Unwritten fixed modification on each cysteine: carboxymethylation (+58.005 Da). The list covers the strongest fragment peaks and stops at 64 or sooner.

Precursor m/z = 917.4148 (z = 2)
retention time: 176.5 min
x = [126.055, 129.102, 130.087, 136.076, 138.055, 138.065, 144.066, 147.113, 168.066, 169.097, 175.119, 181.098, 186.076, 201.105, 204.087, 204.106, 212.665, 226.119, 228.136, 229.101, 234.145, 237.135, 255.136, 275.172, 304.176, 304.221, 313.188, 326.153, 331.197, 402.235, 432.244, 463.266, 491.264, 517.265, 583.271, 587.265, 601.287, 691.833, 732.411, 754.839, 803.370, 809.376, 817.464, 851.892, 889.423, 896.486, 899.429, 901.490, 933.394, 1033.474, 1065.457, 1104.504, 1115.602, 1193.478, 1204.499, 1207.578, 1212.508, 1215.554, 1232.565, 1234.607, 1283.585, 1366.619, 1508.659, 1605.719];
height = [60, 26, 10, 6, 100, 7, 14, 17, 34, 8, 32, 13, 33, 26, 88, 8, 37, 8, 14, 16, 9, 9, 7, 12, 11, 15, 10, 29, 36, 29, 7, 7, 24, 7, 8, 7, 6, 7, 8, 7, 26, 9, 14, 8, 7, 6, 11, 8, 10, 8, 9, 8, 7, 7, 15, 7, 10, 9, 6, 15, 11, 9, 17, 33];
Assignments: 129.102 -> y1-H2O+, 130.087 -> y1-NH3+, 147.113 -> y1+, 201.105 -> a2+, 229.101 -> b2+, 234.145 -> y2+, 313.188 -> y3-H2O+, 326.153 -> b3+, 331.197 -> y3+, 402.235 -> y4+, 491.264 -> PPPQA internal, 517.265 -> y5+, 754.839 -> y14++, 803.370 -> y15++, 851.892 -> y16++, 1065.457 -> y10+, 1212.508 -> y11+, 1508.659 -> y14+, 1605.719 -> y15+
Likeliest peptide: MPPPQAFTCNTADAPSK
Certainty: secure
Also possible: none
PTMs: only the fixed ones | Share of listed intensity explained: 32% | Backbone bonds with an ion: 10 of 16 | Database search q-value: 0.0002 | Stretches of unproven order: P4-A6, T8-A12

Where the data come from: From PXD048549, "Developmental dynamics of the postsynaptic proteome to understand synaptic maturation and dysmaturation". The study covers Callithrix jacchus and Mus musculus. Conditions of this sample: health: normal; time: adult; extract: postsynaptic density fraction. Digestion enzyme: trypsin. Acquisition: HCD on Q Exactive HF-X.